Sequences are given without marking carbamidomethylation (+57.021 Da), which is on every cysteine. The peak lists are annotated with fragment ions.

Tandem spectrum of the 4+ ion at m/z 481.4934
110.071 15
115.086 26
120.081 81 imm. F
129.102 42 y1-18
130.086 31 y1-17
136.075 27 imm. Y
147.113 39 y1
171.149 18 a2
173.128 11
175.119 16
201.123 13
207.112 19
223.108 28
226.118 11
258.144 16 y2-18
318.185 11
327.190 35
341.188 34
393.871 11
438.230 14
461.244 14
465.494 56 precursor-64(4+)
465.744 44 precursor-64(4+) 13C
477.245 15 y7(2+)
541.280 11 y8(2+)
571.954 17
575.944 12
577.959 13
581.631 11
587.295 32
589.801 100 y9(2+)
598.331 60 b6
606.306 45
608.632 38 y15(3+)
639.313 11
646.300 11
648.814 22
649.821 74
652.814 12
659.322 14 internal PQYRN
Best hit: VVRGEGM[Oxidation]PQYRNPFEK - highly likely, 90%
Mods: oxidation on M7
Chemical formula: C84H131N25O25S
Monoisotopic mass: 1921.9469 Da
Precursor error: -1.2 ppm
Bond coverage: 6 of 15
Neutral mass: 1921.944 Da
Residues whose order the peaks leave open: V2-G6, Y10-E15

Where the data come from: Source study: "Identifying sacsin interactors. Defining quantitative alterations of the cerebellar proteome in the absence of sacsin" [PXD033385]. Species in the dataset: Homo sapiens and Mus musculus. Conditions of this sample: strain: C57BL/6; material: cerebellum; genotype: Sacs knockout; extract: whole tissue lysate (8 M urea); method: Orbitrap Exploris 480. Digestion of the proteins employed trypsin. Fragmentation method: HCD.